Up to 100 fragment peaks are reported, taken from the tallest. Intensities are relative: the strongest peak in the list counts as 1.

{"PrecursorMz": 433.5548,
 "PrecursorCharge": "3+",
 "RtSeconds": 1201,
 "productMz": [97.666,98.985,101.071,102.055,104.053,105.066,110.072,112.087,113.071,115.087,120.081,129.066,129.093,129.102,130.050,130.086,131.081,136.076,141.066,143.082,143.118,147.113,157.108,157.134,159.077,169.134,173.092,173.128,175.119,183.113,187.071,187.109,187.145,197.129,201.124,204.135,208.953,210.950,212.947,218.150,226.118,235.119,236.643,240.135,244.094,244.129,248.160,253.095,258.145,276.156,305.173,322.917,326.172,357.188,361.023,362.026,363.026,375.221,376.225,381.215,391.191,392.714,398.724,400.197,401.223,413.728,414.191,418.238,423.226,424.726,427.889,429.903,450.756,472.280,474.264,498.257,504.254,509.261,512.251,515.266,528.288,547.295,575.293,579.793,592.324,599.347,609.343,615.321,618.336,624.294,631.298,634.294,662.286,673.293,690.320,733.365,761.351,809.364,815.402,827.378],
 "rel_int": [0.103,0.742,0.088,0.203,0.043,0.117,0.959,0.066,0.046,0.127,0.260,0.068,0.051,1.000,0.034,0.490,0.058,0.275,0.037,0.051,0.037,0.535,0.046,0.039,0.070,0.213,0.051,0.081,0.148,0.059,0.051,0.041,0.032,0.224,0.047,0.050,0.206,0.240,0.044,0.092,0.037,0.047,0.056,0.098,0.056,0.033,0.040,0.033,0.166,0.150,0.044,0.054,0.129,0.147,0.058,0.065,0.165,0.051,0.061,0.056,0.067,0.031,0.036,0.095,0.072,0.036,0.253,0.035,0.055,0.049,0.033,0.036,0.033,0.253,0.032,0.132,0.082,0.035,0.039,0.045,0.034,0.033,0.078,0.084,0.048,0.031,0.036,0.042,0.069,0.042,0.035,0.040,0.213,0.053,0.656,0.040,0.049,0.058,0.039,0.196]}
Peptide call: RAEFAN[Deamidated]HPVEK
Match probability: 99%
Lower-ranked matches: nothing close
Formula: C57H87N17O18
Calculated mass: 1297.6415 Da
Error: +0.8 ppm
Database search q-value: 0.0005
Measured neutral mass: 1297.643 Da
Order taken from the database: R1-E3
Identified fragments: 102.055 E immonium; 110.072 H immonium; 112.087 R-NH3 immonium; 120.081 F immonium; 129.102 y1-H2O; 130.086 y1-NH3; 147.113 y1; 236.643 y4++; 258.145 y2-H2O; 276.156 y2; 305.173 y5++; 326.172 int. PVE; 357.188 b3; 375.221 y3; 414.191 b7++; 472.280 y4; 504.254 b4; 512.251 b9++; 547.295 a5; 575.293 b5; 609.343 y5; 673.293 b6-NH3; 690.320 b6; 809.364 b7-H2O; 827.378 b7

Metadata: Peptides were generated by digestion with trypsin. Mass spectrometer Q Exactive Plus, fragmentation HCD.